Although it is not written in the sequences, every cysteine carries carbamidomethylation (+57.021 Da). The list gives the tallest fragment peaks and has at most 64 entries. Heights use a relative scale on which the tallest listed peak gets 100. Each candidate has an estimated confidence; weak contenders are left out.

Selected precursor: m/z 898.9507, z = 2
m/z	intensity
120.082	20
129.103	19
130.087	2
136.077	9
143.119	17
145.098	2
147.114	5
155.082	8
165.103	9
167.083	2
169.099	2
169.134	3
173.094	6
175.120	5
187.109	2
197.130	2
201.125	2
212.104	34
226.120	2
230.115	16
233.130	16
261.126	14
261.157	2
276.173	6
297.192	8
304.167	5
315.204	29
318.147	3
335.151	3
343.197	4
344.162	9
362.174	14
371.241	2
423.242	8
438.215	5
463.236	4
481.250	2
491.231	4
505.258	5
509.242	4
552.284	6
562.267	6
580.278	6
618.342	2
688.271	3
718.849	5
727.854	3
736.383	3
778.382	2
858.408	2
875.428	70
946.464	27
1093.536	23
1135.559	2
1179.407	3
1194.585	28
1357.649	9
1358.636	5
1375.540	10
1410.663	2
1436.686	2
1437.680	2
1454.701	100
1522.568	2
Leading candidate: ATGIPYTFAPCIAVCR (confidence 0.99)
Modified residues: only the fixed ones | Calculated mass: 1795.8749 Da | Mass error: +6.6 ppm | Intensity explained: 76% | Backbone bonds with an ion: 13 of 15 | Stretches of unproven order: A1-T2, A13-V14
What each peak is:
120.082	20	immonium F
129.103	19	n/a
130.087	2	n/a
136.077	9	immonium Y
143.119	17	n/a
145.098	2	a2
147.114	5	n/a
155.082	8	b2-H2O
165.103	9	n/a
167.083	2	n/a
169.099	2	internal AP
169.134	3	n/a
173.094	6	b2
175.120	5	y1
187.109	2	n/a
197.130	2	n/a
201.125	2	n/a
212.104	34	b3-H2O
226.120	2	n/a
230.115	16	b3
233.130	16	internal PY-CO
261.126	14	internal PY
261.157	2	n/a
276.173	6	n/a
297.192	8	n/a
304.167	5	n/a
315.204	29	a4
318.147	3	n/a
335.151	3	y2
343.197	4	b4
344.162	9	internal PYT-H2O
362.174	14	internal PYT
371.241	2	n/a
423.242	8	n/a
438.215	5	n/a
463.236	4	n/a
481.250	2	n/a
491.231	4	n/a
505.258	5	y4
509.242	4	internal PYTF
552.284	6	n/a
562.267	6	n/a
580.278	6	internal PYTFA
618.342	2	y5
688.271	3	n/a
718.849	5	y12-H2O++
727.854	3	y12++
736.383	3	n/a
778.382	2	y6
858.408	2	y7-NH3
875.428	70	y7
946.464	27	y8
1093.536	23	y9
1135.559	2	n/a
1179.407	3	n/a
1194.585	28	y10
1357.649	9	y11
1358.636	5	n/a
1375.540	10	n/a
1410.663	2	n/a
1436.686	2	y12-H2O
1437.680	2	y12-NH3
1454.701	100	y12
1522.568	2	n/a

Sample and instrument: Derived from Arabidopsis thaliana. Sample details: strain: Col-0; genotype: wild type; material: seedlings (cotyledons); treatment: lincomycin; time: 6 days after sowing; extract: soluble protein fraction. Digestion protease: trypsin. MS instrument: Q Exactive.